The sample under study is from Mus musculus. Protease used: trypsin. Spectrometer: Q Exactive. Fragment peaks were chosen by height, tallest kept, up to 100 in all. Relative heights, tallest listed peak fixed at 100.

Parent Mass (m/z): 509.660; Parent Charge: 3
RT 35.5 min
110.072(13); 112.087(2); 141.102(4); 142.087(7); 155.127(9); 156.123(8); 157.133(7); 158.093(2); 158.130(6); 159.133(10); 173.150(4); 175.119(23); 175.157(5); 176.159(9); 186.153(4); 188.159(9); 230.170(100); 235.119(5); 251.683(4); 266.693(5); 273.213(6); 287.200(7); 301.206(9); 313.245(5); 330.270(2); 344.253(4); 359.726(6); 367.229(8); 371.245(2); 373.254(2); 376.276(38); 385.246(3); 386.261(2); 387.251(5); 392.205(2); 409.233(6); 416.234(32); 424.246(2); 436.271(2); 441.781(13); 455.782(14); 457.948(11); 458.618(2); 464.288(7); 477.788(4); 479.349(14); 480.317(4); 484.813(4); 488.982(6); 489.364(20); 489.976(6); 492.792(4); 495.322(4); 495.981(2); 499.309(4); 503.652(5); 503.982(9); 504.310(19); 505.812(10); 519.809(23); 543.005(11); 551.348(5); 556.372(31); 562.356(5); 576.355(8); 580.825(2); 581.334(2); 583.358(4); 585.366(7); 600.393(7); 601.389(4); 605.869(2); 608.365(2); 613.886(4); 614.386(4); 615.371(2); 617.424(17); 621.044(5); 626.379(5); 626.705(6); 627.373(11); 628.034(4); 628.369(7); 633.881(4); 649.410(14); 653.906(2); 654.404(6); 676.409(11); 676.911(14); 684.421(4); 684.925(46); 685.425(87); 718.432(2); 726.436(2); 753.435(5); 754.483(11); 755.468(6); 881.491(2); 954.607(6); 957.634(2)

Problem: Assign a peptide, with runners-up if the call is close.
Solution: (+229.16)-AN(+0.98)K(+229.16)HQIK(+229.16)
Assignment confidence: confident

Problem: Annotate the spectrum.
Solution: 110.072 (imm H), 230.170 (whole tag), 273.213 (a1), 301.206 (b1), 376.276 (y1), 387.251 (b3^2), 416.234 (b2), 455.782 (b4^2), 489.364 (y2), 503.652 (precursor-H2O^3), 503.982 (precursor-NH3^3), 519.809 (b5^2), 556.372 (y5^2), 576.355 (b6^2), 600.393 (y3-NH3), 613.886 (y6^2), 614.386 (y6^2+i), 617.424 (y3), 754.483 (y4)

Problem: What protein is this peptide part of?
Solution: Large ribosomal subunit protein uL23 (Rpl23a, P62751), residues 104 to 110.

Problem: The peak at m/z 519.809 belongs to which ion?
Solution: m/z 519.809 = b5^2; the first 5 residues (ANKHQ), charge 2+.

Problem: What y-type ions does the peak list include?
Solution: y1, y2, y3, y4, y5 and y6.